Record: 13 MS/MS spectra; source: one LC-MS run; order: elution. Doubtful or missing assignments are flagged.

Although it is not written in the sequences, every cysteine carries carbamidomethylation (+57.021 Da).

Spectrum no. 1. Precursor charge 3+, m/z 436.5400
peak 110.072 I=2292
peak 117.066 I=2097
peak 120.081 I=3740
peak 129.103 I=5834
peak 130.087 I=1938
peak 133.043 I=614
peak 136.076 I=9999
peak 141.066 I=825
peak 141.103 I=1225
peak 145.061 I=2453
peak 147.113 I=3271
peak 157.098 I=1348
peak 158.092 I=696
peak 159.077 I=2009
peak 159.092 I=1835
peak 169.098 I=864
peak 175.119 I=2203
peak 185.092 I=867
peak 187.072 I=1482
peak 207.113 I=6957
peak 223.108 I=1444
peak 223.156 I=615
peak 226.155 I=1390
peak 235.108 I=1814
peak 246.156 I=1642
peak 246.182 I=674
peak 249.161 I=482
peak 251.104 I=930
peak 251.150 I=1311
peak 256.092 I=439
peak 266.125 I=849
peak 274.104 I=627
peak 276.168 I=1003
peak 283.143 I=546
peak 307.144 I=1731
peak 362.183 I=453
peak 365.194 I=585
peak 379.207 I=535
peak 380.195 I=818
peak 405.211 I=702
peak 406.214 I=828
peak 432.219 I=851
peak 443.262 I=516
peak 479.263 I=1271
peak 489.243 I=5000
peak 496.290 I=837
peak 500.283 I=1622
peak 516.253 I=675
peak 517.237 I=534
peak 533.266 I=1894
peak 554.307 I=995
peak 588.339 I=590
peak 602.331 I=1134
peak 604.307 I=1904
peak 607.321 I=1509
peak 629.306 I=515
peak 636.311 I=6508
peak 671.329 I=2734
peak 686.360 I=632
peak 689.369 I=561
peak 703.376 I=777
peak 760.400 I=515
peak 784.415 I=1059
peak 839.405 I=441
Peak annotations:
ion	m/z
y(1) +K	147.113
y(2) +C	307.144
y(3) +V	406.214
y(5) +HQ	671.329
y(6) +I	784.415
b(2) +SG	145.061
b(3) +E	274.104
y(1)-H2O	129.103
y(1)-NH3	130.087
b(3)-H2O	256.092
a(2)	117.066
int. HQV	365.194
int. IHQ	379.207
imm H	110.072
imm C(cam)	133.043
imm Y	136.076
Sequence: SGESYIHQVCK 0.99
Looks chimeric with: HIEVQVAQETR (3+), giving y(1) 175.119, b(2) 251.150, y(2) 276.168, b(3) 380.195, y(3) 405.211, b(4) 479.263, y(4) 533.266, y(5) 604.307, b(5) 607.321, y(6) 703.376

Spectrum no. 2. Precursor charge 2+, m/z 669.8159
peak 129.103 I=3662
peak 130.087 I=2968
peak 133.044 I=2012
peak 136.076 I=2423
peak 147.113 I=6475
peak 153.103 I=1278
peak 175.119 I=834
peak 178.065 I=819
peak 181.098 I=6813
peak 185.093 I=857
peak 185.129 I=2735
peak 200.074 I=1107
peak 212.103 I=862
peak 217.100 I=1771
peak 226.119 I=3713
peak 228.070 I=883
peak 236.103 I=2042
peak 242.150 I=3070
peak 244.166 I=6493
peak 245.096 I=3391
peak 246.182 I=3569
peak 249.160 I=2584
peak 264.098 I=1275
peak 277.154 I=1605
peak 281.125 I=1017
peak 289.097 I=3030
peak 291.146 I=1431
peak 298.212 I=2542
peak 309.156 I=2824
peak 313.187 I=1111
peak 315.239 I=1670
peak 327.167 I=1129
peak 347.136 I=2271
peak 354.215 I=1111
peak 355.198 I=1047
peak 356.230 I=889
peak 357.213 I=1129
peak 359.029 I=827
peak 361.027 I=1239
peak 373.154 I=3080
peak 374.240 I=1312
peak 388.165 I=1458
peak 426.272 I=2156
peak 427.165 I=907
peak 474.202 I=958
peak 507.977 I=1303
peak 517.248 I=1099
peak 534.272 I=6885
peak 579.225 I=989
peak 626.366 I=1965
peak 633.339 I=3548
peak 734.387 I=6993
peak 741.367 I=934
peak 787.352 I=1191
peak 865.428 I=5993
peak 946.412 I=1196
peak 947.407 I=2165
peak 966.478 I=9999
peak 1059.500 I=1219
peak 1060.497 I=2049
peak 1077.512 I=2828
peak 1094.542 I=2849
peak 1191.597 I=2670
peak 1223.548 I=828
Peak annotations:
ion	m/z
y(1) +K	147.113
y(2) +V	246.182
y(3) +Q	374.240
y(4) +C	534.272
y(5) +V	633.339
y(6) +T	734.387
y(7) +M	865.428
y(8) +T	966.478
y(9) +Q	1094.542
y(10) +P	1191.597
b(2) +M(ox)P	245.096
b(3) +Q	373.154
b(4) +T	474.202
y(1)-H2O	129.103
y(1)-NH3	130.087
y(3)-H2O	356.230
y(3)-NH3	357.213
y(4)-NH3	517.248
y(9)-NH3	1077.512
b(2)-CH4SO	181.098
b(3)-CH4SO	309.156
b(7)-H2O	787.352
a(2)	217.100
int. PQ	226.119
int. CQ	289.097
int. PQT	327.167
int. VCQ	388.165
imm C(cam)	133.044
Sequence: M(ox)PQTMTVCQVK 0.99

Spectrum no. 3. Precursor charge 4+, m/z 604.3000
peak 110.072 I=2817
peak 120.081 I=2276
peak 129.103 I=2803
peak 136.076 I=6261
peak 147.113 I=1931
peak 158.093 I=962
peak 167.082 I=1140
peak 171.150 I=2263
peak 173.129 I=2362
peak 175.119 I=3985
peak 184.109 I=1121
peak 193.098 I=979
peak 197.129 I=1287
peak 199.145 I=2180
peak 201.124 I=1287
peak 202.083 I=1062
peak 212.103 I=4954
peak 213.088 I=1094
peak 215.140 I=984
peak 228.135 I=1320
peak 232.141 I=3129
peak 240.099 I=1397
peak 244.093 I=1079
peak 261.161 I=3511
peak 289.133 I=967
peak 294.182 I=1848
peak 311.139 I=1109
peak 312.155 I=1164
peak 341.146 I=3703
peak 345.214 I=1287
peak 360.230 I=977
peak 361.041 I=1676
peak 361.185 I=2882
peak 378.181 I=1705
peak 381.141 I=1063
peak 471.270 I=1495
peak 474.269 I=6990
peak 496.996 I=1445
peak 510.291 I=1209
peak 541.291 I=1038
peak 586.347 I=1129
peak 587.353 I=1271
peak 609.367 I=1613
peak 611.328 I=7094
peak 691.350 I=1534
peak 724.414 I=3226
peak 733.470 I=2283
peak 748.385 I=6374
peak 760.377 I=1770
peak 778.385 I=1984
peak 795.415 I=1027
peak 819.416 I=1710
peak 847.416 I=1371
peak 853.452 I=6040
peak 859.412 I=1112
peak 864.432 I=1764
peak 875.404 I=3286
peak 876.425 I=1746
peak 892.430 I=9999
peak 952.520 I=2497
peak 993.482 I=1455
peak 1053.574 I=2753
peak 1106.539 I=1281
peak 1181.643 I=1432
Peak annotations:
ion	m/z
y(1) +R	175.119
y(2) +G	232.141
y(3) +E	361.185
y(4) +L	474.269
y(5) +H	611.328
y(6) +I	724.414
y(7) +E	853.452
y(8) +V	952.520
y(9) +T	1053.574
y(11) +GA	1181.643
b(4)	471.270
b(6) +GY	691.350
b(7) +S	778.385
b(8) +N	892.430
y(1)-NH3	158.093
b(7)-H2O	760.377
b(8)-NH3	875.404
a(8)	864.432
int. TV-CO	173.129
int. NP-CO	184.109
int. TV	201.124
int. SN	202.083
int. NP	212.103
int. PN(deam)	213.088
int. GEG	244.093
imm H	110.072
imm Y	136.076
Sequence: RKGEGYSNPN(deam)EGATVEIHLEGR 0.95

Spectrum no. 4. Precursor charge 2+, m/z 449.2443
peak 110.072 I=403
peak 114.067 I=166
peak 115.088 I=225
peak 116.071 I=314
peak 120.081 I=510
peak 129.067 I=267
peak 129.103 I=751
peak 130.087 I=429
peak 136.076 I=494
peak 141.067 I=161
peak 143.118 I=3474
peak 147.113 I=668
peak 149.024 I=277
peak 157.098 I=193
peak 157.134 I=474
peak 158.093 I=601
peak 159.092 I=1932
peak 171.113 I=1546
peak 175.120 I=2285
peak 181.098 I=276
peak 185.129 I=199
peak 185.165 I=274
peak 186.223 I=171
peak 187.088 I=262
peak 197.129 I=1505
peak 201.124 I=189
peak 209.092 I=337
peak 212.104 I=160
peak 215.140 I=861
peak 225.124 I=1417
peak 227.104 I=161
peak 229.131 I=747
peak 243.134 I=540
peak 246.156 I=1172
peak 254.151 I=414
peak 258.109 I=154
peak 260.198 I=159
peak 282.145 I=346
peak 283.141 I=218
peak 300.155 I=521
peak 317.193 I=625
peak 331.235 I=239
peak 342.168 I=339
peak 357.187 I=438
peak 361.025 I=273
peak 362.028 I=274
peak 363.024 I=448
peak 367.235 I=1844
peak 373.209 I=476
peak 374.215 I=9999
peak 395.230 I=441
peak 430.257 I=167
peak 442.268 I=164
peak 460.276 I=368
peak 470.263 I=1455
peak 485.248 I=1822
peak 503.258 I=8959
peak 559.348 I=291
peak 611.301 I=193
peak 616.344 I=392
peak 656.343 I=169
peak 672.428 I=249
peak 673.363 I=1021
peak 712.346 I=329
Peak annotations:
ion	m/z
y(1) +R	175.120
y(2) +A	246.156
y(3) +A	317.193
y(4) +G	374.215
y(5) +E	503.258
y(6) +L	616.344
y(7) +G	673.363
b(2) +(pyro)-QL	225.124
b(3) +G	282.145
b(4) +L	395.230
y(1)-NH3	158.093
y(2)-NH3	229.131
y(4)-NH3	357.187
y(5)-H2O	485.248
y(7)-NH3	656.343
a(2)	197.129
a(3)	254.151
a(4)	367.235
int. GA	129.067
int. LG-CO	143.118
int. LG	171.113
int. LE-CO	215.140
int. LE	243.134
int. EGA	258.109
int. GLE	300.155
Sequence: (pyro)-QLGLEGAAR 0.99

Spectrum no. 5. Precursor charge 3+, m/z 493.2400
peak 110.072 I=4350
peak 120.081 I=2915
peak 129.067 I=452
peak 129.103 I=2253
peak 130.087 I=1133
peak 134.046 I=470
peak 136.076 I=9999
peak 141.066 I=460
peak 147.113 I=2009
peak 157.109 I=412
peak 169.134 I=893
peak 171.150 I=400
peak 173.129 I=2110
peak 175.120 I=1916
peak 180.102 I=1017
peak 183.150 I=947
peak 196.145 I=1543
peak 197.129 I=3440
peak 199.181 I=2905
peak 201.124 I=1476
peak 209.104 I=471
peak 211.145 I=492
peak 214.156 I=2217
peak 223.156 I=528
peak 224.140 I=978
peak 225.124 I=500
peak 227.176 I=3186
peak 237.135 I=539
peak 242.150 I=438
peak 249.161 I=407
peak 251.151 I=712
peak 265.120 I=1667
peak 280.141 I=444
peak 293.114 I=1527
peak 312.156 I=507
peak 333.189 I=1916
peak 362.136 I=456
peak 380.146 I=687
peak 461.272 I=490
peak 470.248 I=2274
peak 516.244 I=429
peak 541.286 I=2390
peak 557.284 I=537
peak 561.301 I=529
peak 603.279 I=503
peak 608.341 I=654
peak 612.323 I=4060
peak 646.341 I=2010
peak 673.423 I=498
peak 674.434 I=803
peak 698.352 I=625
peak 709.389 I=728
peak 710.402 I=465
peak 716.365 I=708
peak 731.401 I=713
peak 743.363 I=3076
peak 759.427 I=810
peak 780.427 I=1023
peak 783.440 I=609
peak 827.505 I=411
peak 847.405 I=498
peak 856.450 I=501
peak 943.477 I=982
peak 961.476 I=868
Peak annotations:
ion	m/z
y(1) +R	175.120
y(3) +AS	333.189
y(4) +H	470.248
y(5) +A	541.286
y(6) +A	612.323
y(7) +M	743.363
y(8) +L	856.450
y(9) +S	943.477
b(2) +QL	242.150
y(1)-H2O	157.109
b(2)-H2O	224.140
b(2)-NH3	225.124
b(4)-H2O	516.244
b(5)-H2O	603.279
b(6)-H2O	716.365
b(7)-H2O	847.405
a(2)	214.156
int. SL-CO	173.129
int. SL	201.124
int. AH	209.104
int. YE-CO	265.120
int. AAH	280.141
int. YE	293.114
int. YES-H2O	362.136
int. YES	380.146
imm H	110.072
imm Y	136.076
Sequence: QLYESLMAAHASR via the M+1 peak 0.90

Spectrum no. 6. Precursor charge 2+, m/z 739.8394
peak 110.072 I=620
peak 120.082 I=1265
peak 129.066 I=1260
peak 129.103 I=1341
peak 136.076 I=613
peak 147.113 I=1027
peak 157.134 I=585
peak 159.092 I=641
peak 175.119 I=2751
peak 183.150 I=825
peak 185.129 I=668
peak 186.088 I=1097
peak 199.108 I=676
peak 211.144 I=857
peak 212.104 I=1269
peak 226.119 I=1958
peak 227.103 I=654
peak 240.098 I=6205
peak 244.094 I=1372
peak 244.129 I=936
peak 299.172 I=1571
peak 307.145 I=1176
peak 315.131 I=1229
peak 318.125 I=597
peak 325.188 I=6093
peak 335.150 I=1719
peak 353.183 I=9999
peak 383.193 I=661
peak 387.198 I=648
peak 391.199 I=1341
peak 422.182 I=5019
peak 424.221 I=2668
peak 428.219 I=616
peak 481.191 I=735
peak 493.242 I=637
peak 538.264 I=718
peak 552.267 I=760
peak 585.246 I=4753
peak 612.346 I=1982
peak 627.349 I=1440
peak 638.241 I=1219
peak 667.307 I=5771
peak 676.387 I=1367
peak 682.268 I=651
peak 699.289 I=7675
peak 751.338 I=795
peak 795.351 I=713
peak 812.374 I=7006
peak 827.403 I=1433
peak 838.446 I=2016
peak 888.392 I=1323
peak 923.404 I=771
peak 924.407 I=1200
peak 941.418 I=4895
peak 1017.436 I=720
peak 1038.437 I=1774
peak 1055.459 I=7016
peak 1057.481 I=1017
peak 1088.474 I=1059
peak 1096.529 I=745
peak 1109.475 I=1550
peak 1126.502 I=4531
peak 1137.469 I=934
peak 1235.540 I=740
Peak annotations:
ion	m/z
y(1) +R	175.119
y(2) +C	335.150
y(3) +S	422.182
y(4) +Y	585.246
y(5) +N	699.289
y(6) +L	812.374
y(7) +E	941.418
y(8) +N	1055.459
y(9) +A	1126.502
b(2) +(pyro)-QQ	240.098
b(3) +I	353.183
b(4) +A	424.221
b(5) +N	538.264
b(6) +E	667.307
y(2)-NH3	318.125
y(5)-NH3	682.268
y(6)-NH3	795.351
y(7)-H2O	923.404
y(8)-NH3	1038.437
y(9)-NH3	1109.475
a(2)	212.104
a(3)	325.188
int. IA-CO	157.134
int. IA	185.129
int. AN	186.088
int. NE	244.094
int. IAN	299.172
int. ANE	315.131
int. LNY	391.199
imm Y	136.076
Sequence: (pyro)-QQIANELNYSCR 0.99

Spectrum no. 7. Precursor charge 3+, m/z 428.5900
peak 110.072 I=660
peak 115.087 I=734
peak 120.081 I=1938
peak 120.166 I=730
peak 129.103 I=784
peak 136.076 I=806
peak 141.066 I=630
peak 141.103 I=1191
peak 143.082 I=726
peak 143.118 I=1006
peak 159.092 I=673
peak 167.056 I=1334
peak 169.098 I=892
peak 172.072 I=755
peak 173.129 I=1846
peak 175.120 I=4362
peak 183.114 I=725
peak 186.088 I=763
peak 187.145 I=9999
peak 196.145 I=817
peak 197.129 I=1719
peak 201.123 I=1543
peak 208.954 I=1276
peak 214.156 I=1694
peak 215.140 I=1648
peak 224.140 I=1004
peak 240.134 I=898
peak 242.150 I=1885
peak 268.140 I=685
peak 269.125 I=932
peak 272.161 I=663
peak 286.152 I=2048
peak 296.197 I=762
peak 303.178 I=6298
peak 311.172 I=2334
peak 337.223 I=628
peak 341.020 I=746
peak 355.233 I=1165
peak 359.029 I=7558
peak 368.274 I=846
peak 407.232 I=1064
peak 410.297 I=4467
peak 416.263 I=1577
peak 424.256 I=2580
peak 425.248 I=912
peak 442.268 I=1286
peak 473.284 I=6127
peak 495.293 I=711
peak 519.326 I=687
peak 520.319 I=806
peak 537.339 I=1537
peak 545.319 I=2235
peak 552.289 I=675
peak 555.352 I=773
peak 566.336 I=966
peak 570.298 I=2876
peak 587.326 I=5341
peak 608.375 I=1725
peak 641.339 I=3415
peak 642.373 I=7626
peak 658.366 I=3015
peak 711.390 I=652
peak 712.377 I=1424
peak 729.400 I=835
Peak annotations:
ion	m/z
y(1) +R	175.120
y(2) +Q	303.178
y(3) +I	416.263
y(4) +G	473.284
y(5) +N	587.326
y(6) +A	658.366
y(7) +A	729.400
b(2) +QL	242.150
b(3) +L	355.233
b(4) +S	442.268
b(5) +L	555.352
y(2)-NH3	286.152
y(5)-NH3	570.298
y(6)-NH3	641.339
y(7)-NH3	712.377
b(2)-H2O	224.140
b(3)-H2O	337.223
b(4)-H2O	424.256
b(5)-H2O	537.339
b(6)-H2O	608.375
a(2)	214.156
precursor^2+	642.373
int. AA-CO	115.087
int. AA	143.082
int. NG	172.072
int. LS-CO	173.129
int. LS-H2O	183.114
int. AN	186.088
int. LS	201.123
int. SLA	272.161
Sequence: QLLSLAANGIQR 0.90

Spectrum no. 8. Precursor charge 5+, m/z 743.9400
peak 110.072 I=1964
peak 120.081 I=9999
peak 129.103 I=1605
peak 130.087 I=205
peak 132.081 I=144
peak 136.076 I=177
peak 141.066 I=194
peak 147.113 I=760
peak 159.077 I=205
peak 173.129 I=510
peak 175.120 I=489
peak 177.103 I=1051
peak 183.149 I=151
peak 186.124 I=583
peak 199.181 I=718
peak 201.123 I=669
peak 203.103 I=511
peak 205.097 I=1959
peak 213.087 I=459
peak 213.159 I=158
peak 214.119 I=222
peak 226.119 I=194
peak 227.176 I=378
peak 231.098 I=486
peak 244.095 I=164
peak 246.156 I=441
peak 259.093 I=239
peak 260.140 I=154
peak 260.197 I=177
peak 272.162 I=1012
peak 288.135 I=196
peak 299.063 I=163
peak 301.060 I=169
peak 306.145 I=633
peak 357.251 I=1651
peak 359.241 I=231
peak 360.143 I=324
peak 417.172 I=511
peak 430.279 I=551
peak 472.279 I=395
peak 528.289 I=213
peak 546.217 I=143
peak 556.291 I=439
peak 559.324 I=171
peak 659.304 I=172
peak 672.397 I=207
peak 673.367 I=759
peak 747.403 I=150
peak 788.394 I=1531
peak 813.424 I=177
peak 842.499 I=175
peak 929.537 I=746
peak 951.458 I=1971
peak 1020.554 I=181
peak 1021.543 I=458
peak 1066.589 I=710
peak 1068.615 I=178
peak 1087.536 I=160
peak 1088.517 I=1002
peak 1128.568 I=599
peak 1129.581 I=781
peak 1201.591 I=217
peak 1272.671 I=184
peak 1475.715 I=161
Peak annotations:
ion	m/z
y(1) +R	175.120
y(2) +A	246.156
y(3) +I	359.241
y(4) +A	430.279
y(5) +E	559.324
y(6) +N	673.367
y(7) +D	788.394
y(8) +Y	951.458
y(9) +H	1088.517
y(10) +I	1201.591
b(2) +FG	205.097
b(3) +T	306.145
b(3)-H2O	288.135
b(4)-H2O	417.172
b(5)-H2O	546.217
a(2)	177.103
int. GT-H2O	141.066
int. GT	159.077
int. TE-CO	203.103
int. TE-H2O	213.087
int. VI	213.159
int. TE	231.098
int. EN	244.095
int. EE	259.093
int. TEE	360.143
imm H	110.072
imm F	120.081
imm Y	136.076
Sequence: FGTEELFKDENEGENKEEDSSVIHYDNEAIAR via the M+1 peak 0.40; else FGTEELFKDEN(deam)EGENKEEDSSVIHYDNEAIAR 0.25; else FGTEELFKDENEGEN(deam)KEEDSSVIHYDNEAIAR 0.25

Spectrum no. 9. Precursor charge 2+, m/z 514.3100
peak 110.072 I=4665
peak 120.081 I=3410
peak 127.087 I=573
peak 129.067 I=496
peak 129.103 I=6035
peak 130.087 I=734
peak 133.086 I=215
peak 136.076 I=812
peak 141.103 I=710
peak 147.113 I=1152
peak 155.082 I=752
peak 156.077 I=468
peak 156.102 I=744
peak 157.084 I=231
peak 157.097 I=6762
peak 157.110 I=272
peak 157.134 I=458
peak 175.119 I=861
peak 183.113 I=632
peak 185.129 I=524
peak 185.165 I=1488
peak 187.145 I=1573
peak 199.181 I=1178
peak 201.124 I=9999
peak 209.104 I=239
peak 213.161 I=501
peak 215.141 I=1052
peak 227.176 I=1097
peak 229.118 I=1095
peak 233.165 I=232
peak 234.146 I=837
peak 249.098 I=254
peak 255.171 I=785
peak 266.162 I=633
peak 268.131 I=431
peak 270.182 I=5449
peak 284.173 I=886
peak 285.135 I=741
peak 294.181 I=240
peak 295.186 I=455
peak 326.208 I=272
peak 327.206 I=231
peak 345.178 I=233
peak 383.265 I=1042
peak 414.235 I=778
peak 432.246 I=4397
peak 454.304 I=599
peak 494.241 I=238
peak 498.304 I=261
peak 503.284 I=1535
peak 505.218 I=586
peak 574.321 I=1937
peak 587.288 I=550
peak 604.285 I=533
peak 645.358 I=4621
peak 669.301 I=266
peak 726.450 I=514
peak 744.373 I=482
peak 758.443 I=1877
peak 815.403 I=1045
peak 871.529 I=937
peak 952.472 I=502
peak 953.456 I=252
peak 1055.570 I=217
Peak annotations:
ion	m/z
y(1) +K	147.113
y(2) +S	234.146
y(4) +PT	432.246
y(5) +A	503.284
y(6) +A	574.321
y(7) +A	645.358
y(8) +L	758.443
y(9) +L	871.529
b(1) +(carb)-I	157.097
b(2) +L	270.182
b(3) +L	383.265
b(4) +A	454.304
y(1)-NH3	130.087
y(4)-H2O	414.235
a(1)	129.103
int. LA-CO	157.134
int. LA	185.129
int. LL-CO	199.181
int. LL	227.176
int. LAAA	327.206
Sequence: (carb)-ILLAAAPTSK 0.99

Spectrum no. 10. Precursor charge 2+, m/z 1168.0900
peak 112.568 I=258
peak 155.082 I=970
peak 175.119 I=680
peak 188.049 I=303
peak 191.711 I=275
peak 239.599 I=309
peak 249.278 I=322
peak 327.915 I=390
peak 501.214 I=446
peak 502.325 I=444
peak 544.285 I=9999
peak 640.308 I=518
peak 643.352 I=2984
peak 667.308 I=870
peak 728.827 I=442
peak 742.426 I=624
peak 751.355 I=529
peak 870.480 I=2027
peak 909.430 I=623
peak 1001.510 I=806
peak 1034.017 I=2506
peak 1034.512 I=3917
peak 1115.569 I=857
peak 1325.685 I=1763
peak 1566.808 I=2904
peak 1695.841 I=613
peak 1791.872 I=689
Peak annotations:
ion	m/z
y(1) +R	175.119
y(5)	544.285
y(6) +V	643.352
y(7) +V	742.426
y(9) +GA	870.480
y(10) +M	1001.510
y(11) +N	1115.569
y(13) +PI	1325.685
y(16) +GPS	1566.808
y(21)^2+	1034.017
b(2) +GP	155.082
b(7)	640.308
b(8)-NH3	751.355
int. PSGMQ	501.214
y(21)^2+ isotope	1034.512
Sequence: GPIPSGMQGPSPINMGAVVPQGSR via the M+1 peak 0.55; else GPIPSGMQ(deam)GPSPINMGAVVPQGSR 0.35
Deamidation and a 13C precursor both add about 1 Da.

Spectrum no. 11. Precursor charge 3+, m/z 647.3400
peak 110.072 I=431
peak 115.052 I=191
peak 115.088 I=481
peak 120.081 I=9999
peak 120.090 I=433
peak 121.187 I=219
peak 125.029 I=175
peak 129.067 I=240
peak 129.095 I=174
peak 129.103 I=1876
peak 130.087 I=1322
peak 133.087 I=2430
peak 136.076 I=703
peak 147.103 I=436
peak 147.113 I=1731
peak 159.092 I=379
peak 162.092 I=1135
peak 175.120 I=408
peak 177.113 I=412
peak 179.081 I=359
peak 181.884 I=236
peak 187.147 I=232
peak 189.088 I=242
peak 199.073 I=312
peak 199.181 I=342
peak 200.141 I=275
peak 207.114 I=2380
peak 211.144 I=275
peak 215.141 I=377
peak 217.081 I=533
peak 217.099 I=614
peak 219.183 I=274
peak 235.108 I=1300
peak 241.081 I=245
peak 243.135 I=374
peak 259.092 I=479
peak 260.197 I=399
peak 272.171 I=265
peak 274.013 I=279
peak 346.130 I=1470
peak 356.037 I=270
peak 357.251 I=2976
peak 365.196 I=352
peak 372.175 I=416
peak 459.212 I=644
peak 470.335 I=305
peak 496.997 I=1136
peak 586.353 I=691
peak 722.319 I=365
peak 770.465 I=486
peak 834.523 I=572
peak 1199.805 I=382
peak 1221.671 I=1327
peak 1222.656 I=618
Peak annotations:
ion	m/z
y(1) +K	147.113
y(2) +L	260.197
y(3) +P	357.251
y(4) +L	470.335
y(7) +LNH	834.523
y(11)	1222.656
b(2) +FS	235.108
y(1)-H2O	129.103
y(1)-NH3	130.087
b(2)-H2O	217.099
a(2)	207.114
int. LP	211.144
int. EL-CO	215.141
int. EL	243.135
int. LNH	365.196
imm H	110.072
imm F	120.081
Sequence: FSQELLSN(deam)GELNHLPLK 0.70; else FSQ(deam)ELLSNGELNHLPLK 0.15
The fragments leave the site open.

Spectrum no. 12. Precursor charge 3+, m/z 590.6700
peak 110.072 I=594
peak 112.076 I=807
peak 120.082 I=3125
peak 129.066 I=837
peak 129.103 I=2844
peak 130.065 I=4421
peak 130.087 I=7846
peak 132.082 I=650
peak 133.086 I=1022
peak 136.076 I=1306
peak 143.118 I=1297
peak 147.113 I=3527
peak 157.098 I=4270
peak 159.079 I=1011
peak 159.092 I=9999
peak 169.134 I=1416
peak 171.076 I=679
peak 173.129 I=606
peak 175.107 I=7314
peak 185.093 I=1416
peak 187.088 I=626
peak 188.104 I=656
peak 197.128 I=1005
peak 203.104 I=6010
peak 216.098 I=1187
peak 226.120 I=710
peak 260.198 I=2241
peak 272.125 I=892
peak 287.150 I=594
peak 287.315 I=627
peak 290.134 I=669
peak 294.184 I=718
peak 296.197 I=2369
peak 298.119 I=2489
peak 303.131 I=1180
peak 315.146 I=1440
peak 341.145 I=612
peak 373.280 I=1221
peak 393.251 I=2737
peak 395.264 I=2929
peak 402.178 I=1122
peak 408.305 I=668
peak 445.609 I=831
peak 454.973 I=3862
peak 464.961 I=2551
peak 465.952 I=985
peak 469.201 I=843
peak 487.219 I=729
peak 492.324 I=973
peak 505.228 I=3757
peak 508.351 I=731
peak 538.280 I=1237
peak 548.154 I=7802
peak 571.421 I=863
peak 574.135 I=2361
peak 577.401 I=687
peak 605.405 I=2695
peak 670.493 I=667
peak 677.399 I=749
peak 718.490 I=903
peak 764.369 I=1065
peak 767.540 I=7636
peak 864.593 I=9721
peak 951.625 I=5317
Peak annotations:
ion	m/z
y(1) +K	147.113
y(2) +L	260.198
y(3) +I	373.280
y(5) +VV	571.421
y(6) +V	670.493
y(7) +P	767.540
y(8) +P	864.593
y(9) +S	951.625
b(2) +TT	203.104
b(3) +S	290.134
b(5) +SQ	505.228
y(1)-H2O	129.103
y(1)-NH3	130.087
b(2)-H2O	185.093
b(3)-H2O	272.125
b(5)-H2O	487.219
a(2)	175.107
int. PV-CO	169.134
int. SQ-CO	188.104
int. PV	197.128
int. SQ	216.098
int. QW-CO	287.150
int. PPV	294.184
int. PVV	296.197
int. SSQ	303.131
int. QW	315.146
int. PPVV	393.251
int. PVVV	395.264
int. SQW	402.178
int. PVVVI	508.351
int. PPVVVI	605.405
imm W	159.092
Sequence: TTSSQWQSPPVVVILK 0.90

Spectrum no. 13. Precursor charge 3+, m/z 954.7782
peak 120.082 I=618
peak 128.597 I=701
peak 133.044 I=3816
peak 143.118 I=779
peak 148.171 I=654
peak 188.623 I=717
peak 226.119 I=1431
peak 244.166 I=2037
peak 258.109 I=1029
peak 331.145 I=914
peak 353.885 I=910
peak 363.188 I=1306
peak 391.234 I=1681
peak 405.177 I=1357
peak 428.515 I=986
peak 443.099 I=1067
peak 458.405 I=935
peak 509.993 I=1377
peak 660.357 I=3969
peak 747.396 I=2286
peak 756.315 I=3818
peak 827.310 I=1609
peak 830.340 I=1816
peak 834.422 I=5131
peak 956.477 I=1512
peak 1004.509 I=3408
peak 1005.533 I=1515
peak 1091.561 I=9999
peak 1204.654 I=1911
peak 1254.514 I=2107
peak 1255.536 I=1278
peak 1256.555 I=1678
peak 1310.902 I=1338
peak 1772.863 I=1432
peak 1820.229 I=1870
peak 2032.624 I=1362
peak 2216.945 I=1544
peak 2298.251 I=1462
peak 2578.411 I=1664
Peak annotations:
ion	m/z
y(3) +SEK	363.188
y(6) +PSL	660.357
y(7) +S	747.396
y(8) +S	834.422
y(11) +SGI	1091.561
y(12) +I	1204.654
b(7)	827.310
b(12)	1254.514
b(14)^2+ +QE	756.315
int. QE	258.109
int. QEF	405.177
imm F	120.082
Sequence: M(ox)QQNGHDPSSGVQEFISGISSPSLSEK 0.90

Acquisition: Source organism: Homo sapiens. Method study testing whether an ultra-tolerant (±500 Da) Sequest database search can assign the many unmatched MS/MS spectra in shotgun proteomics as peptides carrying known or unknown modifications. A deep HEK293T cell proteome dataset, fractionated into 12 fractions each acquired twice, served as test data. Digestion protease: trypsin. The technique used to fragment the peptides was HCD.